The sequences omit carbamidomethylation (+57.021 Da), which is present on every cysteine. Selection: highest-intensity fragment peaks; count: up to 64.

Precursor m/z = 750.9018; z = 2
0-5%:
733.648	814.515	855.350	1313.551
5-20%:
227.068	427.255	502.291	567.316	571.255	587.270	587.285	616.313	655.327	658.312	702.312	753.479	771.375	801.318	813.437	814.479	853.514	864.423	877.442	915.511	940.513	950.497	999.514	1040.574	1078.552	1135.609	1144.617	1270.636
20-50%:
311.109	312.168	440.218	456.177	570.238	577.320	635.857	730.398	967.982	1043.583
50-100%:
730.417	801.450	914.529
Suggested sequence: LTDQELAEVEVVR
Probability correct: 0.90
Not ruled out: nothing close
Formula: C64H109N17O24
Error: +3.9 ppm
Matched intensity: 47%
Bond coverage: 5 of 12
Protein match: Dynamin-related GTPase (CHLRE_17g724150v5, A0A2K3CQI1)
Residues whose order the peaks leave open: L1-Q4, E8-V9, E10-R13
Fragment assignments:
- y4+, 502.291
- y6+, 730.417
- y7+, 801.450
- y8+, 914.529
- y9+, 1043.583
- b5+, 587.270
- b7+, 771.375
- b9+, 999.514
- y10-H2O++, 577.320
- b4-H2O+, 440.218
- b5-NH3+, 570.238
- internal VEVV, 427.255

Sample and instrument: Origin (species): Chlamydomonas reinhardtii. Recorded for this sample: material: purified mitochondria; extract: immunoprecipitation eluate. The digest was prepared with trypsin. For these measurements the instrument was Q Exactive.